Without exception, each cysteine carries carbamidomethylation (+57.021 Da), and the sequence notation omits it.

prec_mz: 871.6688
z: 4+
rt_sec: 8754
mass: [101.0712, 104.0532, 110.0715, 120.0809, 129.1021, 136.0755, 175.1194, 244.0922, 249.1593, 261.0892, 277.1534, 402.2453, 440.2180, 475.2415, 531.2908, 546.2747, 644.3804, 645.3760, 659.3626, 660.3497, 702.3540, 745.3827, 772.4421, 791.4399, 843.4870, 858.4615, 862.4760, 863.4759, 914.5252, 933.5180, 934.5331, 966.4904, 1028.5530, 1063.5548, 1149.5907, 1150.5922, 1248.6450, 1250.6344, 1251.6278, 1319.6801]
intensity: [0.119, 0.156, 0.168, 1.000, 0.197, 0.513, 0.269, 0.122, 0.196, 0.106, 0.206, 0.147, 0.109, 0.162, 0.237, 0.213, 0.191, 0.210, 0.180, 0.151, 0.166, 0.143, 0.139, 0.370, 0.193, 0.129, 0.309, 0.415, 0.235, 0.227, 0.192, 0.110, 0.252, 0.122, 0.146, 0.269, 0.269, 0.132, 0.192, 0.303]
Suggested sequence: LYYLNGIEFAASCMEMSAIAGYNAALLAYHR
Reliability: 90%
Alternative assignments: none
Modified residues: only the fixed ones
Precursor error: -0.0 ppm
Bonds covered: 13 of 30
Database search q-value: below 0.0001
Source protein: Prenylcysteine oxidase 1 (Pcyox1, Q9CQF9)
Protein's organism: Mus musculus
Precursor neutral mass: 3482.646 Da
Ions assigned: 120.0809 [immonium F], 136.0755 [immonium Y], 1319.6801 [y12], 1248.6450 [y11], 175.1194 [y1], 1028.5530 [y9], 914.5252 [y8], 546.2747 [y4], 277.1534 [b2], 249.1593 [a2], 843.4870 [y7], 659.3626 [y5], 110.0715 [immonium H], 475.2415 [y3], 104.0532 [immonium M], 660.3497 [y12^2], 772.4421 [y6], 966.4904 [b8], 440.2180 [b3], 261.0892 [internal ME]
Probably mixed in: VGVQDFVLLENFTSEAAFIENLR [z=3] - 402.2453 [y3], 531.2908 [y4], 745.3827 [b7], 791.4399 [y6], 862.4760 [y7], 933.5180 [y8], 1149.5907 [y10], 1250.6344 [y11]

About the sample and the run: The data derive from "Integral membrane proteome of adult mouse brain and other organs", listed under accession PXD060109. Species sampled: Mus musculus. Experimental condition: genotype: wild type; material: lung; extract: integral membrane fraction (carbonate-extracted); time: adult. Proteolytic enzyme: trypsin.